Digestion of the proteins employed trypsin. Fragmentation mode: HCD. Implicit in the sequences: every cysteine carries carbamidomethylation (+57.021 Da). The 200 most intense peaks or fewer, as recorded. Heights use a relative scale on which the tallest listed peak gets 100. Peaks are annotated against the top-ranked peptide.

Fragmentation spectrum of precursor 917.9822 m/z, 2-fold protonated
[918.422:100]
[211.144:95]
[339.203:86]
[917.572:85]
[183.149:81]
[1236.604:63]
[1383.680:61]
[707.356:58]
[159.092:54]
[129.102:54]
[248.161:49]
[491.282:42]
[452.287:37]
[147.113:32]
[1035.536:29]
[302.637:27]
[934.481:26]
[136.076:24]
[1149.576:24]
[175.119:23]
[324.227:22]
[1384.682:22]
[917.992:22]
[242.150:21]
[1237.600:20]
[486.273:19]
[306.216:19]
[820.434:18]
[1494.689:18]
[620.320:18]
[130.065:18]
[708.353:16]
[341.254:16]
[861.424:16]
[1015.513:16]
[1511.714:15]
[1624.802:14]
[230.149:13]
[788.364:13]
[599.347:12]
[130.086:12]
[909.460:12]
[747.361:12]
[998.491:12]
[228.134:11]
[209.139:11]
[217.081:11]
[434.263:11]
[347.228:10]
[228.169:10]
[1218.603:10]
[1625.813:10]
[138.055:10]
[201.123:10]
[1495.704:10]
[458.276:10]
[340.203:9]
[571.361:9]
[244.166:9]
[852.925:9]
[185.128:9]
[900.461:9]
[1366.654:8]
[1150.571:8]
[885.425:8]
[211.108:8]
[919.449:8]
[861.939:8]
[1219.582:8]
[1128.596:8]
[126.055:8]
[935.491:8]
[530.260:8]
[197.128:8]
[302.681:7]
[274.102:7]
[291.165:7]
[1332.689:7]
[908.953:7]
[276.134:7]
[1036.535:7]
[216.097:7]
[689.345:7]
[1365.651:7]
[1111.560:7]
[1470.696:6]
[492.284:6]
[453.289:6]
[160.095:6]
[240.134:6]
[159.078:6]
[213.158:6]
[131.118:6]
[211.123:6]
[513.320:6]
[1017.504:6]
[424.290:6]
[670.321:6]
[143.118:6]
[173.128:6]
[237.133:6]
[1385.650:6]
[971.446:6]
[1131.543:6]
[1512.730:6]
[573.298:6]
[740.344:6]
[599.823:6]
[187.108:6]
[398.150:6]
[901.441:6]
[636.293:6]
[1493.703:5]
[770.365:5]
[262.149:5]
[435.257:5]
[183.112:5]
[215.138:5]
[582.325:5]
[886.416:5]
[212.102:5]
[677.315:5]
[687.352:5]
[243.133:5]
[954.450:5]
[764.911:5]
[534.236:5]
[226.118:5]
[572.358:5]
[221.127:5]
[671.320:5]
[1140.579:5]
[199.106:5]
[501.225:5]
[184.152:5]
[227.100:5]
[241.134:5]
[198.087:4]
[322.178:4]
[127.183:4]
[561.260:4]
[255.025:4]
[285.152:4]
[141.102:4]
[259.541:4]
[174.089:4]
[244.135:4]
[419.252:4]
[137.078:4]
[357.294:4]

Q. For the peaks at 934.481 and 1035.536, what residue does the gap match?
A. The interval measures 101.055 and matches threonine (T), residue mass 101.048.

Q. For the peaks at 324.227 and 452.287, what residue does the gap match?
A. Gap 128.060: glutamine (Q), residue mass 128.059.

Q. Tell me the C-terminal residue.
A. That is lysine (K).

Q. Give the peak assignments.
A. 129.10 y1-H2O | 130.09 y1-NH3 | 147.11 y1 | 173.13 int(IS-CO) | 183.11 int(IS-H2O) | 183.15 a2 | 184.15 a2 isotope | 187.11 int(SV) | 198.09 int(NT-H2O) | 201.12 int(IS) | 211.14 b2 | 216.10 int(NT) | 217.08 int(SE) | 228.13 int(NI) | 230.15 y2-H2O | 242.15 int(LQ) | 248.16 y2 | 274.10 int(SEG) | 276.13 int(QF) | 306.22 b3-H2O | 324.23 b3 | 339.20 int(PLQ) | 340.20 int(PLQ) isotope | 347.23 y3 | 424.29 a4 | 434.26 y4 | 435.26 b4-NH3 | 452.29 b4 | 453.29 b4 isotope | 486.27 int(PLQF) | 491.28 y5 | 492.28 y5 isotope | 571.36 a5 | 573.30 int(PLQFS) | 582.33 b5-NH3 | 599.35 b5 | 620.32 y6 | 689.35 y7-H2O | 707.36 y7 | 708.35 y7 isotope | 747.36 y14-H2O 2+ | 820.43 y8 | 852.93 y16-NH3 2+ | 861.42 y16 2+ | 909.46 prec-NH3 2+ | 934.48 y9 | 935.49 y9 isotope | 998.49 b9-NH3 | 1015.51 b9 | 1017.50 y10-H2O | 1035.54 y10 | 1036.54 y10 isotope | 1111.56 b10-NH3 | 1128.60 b10 | 1131.54 y11-H2O | 1149.58 y11 | 1150.57 y11 isotope | 1218.60 y12-H2O | 1219.58 y12-NH3 | 1236.60 y12 | 1237.60 y12 isotope | 1365.65 y13-H2O | 1366.65 y13-NH3 | 1383.68 y13 | 1384.68 y13 isotope | 1470.70 b14-H2O | 1493.70 y14-H2O | 1494.69 y14-NH3 | 1495.70 y14-NH3 isotope | 1511.71 y14 | 1624.80 y15 | 1625.81 y15 isotope

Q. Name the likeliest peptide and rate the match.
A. LPLQFSNTNISEGSVTK
Certainty: almost certain, 99%

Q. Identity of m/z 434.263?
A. Ion: y4. m/z: 434.263. Corresponds to the last 4 residues (SVTK), charge 1+.